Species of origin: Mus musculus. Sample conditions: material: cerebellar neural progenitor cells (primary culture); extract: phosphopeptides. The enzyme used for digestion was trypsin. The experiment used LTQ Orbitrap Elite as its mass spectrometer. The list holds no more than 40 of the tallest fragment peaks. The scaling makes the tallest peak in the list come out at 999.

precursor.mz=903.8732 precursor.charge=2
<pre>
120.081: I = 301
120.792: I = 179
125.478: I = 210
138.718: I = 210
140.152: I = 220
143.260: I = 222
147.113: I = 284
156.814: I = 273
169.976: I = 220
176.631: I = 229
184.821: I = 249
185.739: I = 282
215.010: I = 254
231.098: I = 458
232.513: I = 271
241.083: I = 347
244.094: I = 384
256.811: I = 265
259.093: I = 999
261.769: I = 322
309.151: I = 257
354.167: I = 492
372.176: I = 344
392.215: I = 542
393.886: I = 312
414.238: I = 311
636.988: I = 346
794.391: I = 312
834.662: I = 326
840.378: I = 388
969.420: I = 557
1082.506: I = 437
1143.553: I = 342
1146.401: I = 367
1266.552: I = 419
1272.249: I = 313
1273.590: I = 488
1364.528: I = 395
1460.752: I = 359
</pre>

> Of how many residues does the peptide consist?
It has 16 residues.

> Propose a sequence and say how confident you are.
1. EELAS(ph)DLEEM(ox)ATSSAK (prob. 0.99)

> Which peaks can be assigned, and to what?
- 147.11: y_1
- 231.10: a_2
- 241.08: b_2-H2O
- 259.09: b_2
- 354.17: b_3-H2O
- 372.18: b_3
- 392.22: y_4
- 840.38: y_8
- 969.42: y_9
- 1082.51: y_10
- 1266.55: y_12-H3PO4
- 1364.53: y_12

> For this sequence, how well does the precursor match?
Expected m/z 903.8712; deviation +2.2 ppm.

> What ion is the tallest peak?
The peak at m/z 259.093 is b_2: the first 2 residues (EE), charge 1+.

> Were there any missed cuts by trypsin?
None.